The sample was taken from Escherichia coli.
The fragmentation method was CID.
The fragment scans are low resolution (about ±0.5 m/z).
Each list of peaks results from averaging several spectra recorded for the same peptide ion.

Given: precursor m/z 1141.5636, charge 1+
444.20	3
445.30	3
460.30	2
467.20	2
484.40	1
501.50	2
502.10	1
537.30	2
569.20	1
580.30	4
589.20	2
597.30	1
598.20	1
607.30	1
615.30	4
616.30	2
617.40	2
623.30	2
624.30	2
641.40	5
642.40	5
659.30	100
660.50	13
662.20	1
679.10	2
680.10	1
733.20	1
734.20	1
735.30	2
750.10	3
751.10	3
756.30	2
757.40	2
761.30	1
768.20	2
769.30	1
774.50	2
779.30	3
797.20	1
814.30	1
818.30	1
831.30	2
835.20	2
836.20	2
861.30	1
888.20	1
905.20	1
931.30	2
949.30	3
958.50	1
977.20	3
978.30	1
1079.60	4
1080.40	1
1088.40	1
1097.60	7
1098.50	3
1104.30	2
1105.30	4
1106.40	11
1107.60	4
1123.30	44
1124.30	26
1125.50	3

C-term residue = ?
The residue is arginine (R).

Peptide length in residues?
A total of 11 residues.

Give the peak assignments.
659.30 is y7, 779.30 is b8-H2O, 1123.30 is precursor-H2O

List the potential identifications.
YFGDGTGVGLR
Conf.: 0.99
Next best: none

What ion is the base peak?
The ion observed at m/z 659.30 is y7. It represents the last 7 residues (GTGVGLR), charge 1+.

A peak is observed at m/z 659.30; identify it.
That's y7 at m/z 659.30, in other words the last 7 residues (GTGVGLR), charge 1+.